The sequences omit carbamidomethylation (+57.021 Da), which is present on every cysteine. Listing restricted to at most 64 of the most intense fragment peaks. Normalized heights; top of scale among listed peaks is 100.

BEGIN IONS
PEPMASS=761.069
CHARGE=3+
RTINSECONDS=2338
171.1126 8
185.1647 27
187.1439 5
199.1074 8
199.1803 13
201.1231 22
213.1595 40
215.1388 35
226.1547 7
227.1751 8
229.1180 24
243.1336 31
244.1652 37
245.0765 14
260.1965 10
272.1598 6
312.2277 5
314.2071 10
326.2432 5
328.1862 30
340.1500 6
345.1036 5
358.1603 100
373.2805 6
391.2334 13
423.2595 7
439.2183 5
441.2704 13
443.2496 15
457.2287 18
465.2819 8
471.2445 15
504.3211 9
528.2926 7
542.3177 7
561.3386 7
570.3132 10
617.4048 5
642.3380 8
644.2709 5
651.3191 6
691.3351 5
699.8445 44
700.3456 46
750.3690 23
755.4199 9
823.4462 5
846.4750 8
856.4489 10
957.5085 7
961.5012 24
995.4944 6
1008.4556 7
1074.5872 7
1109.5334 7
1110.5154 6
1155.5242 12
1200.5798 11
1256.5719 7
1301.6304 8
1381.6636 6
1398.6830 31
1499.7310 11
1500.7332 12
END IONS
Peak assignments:
b3: 358.1603
y12(2+) 13C: 700.3456
y12(2+): 699.8445
internal LV: 213.1595
y2: 244.1652
a2: 215.1388
y12: 1398.6830
b2: 243.1336
internal DLV: 328.1862
internal LV-28: 185.1647
internal DL: 229.1180
y13(2+): 750.3690
internal VT: 201.1231
internal EDLV: 457.2287
b4: 471.2445
a4: 443.2496
internal ED: 245.0765
y3: 391.2334
internal DLVL: 441.2704
y13 13C: 1500.7332
y13: 1499.7310
y10: 1200.5798
b5: 570.3132
y15(2+): 856.4489
internal LVT: 314.2071
y6: 755.4199
internal TP-28: 171.1126
internal TP: 199.1074
y11: 1301.6304
y5: 642.3380
y2-18: 226.1547
a5: 542.3177
y4: 528.2926
y11(2+): 651.3191
y12-17: 1381.6636
b3-18: 340.1500
internal PTGCEV: 644.2709
internal VLV: 312.2277
internal LVL: 326.2432
y12-17(2+): 691.3351
Leading candidate: IEDLVLVTPTGCEVLNHFPK (confidence 99%)
PTMs: only the fixed ones
Calculated monoisotopic mass: 2280.1824 Da
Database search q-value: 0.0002
Protein: Proline dipeptidase (pepQ, B5Y692)
Residues: 336-355

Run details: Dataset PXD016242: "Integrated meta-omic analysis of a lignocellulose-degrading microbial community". Conditions of this sample: organism: SEM1b microbial consortium (Ruminiclostridium thermocellum, Coprothermobacter proteolyticus, Methanothermobacter thermautotrophicus and others); material: cells from culture; medium: spruce cellulose medium; time: 13 h. Peptides were generated by digestion with trypsin. Peptides were fragmented with HCD and the spectra were recorded on Q Exactive.